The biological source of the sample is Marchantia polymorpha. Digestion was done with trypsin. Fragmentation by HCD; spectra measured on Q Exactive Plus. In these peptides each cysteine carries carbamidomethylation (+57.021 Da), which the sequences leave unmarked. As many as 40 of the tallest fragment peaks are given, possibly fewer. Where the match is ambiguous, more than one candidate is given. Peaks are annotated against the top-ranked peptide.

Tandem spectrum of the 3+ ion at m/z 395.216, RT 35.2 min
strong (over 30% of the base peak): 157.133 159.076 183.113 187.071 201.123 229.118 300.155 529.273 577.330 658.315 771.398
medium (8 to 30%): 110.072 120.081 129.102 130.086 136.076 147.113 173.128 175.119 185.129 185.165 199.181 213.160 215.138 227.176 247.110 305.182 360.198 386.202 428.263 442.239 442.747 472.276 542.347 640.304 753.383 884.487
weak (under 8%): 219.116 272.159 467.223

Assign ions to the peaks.
Imm-H = 110.072, y1-H2O = 129.102, y1-NH3 = 130.086, y1 = 147.113, int(AL-CO) = 157.133, int(GT) = 159.076, int(AL) = 185.129, int(DA) = 187.071, int(LI-CO) = 199.181, a2 = 201.123, int(LI) = 227.176, b2 = 229.118, a3 = 272.159, b3 = 300.155, y3 = 305.182, y7 2+ = 386.202, y4 = 442.239, y8 2+ = 442.747, int(IESH) = 467.223, y5 = 529.273, y6-H2O = 640.304, y6 = 658.315, y7-H2O = 753.383, y7 = 771.398, y8 = 884.487

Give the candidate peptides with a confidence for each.
LDALIESHGTK
Assignment confidence: firm

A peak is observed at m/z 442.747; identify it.
m/z 442.747, ion y8 2+, the last 8 residues (LIESHGTK), charge 2+.

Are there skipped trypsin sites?
Missed cleavages: none.

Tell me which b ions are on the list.
b2 and b3.